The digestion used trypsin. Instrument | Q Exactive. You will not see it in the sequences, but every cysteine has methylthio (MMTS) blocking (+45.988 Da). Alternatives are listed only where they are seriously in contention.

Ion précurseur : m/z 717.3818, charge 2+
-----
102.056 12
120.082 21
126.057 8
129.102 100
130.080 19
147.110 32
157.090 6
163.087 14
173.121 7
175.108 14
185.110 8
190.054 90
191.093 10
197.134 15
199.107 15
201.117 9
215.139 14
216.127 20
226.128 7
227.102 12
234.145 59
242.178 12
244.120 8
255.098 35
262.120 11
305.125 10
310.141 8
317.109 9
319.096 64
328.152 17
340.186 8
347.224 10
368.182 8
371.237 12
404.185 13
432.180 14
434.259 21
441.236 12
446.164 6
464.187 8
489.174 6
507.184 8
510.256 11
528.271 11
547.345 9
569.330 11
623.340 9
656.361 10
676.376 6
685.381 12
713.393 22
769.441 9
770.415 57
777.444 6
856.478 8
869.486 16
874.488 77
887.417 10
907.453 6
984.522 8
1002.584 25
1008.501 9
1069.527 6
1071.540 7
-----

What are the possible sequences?
#1 (+42.01)-M(+15.99)EIKPTEISISK	0.99

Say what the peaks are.
| m/z | ion |
|---|---|
| 147.11 | y1+ |
| 234.15 | y2+ |
| 347.22 | y3+ |
| 434.26 | y4+ |
| 547.35 | y5+ |
| 777.44 | y7+ |
| 874.49 | y8+ |
| 1002.58 | y9+ |
| 190.05 | b1+ |
| 319.10 | b2+ |
| 432.18 | b3+ |
| 887.42 | b7+ |
| 129.10 | y1-H2O+ |
| 856.48 | y8-H2O+ |
| 255.10 | b2-CH4SO+ |
| 368.18 | b3-CH4SO+ |
| 1069.53 | b9-H2O+ |
| 404.19 | a3+ |
| 685.38 | p-CH4SO++ |
| 310.14 | internal PTE-H2O |
| 328.15 | internal PTE |
| 441.24 | internal PTEI |
| 528.27 | internal PTEIS |
| 102.06 | immonium E |

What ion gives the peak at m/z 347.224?
The signal at m/z 347.224 is annotated y3+: the last 3 residues (ISK), charge 1+.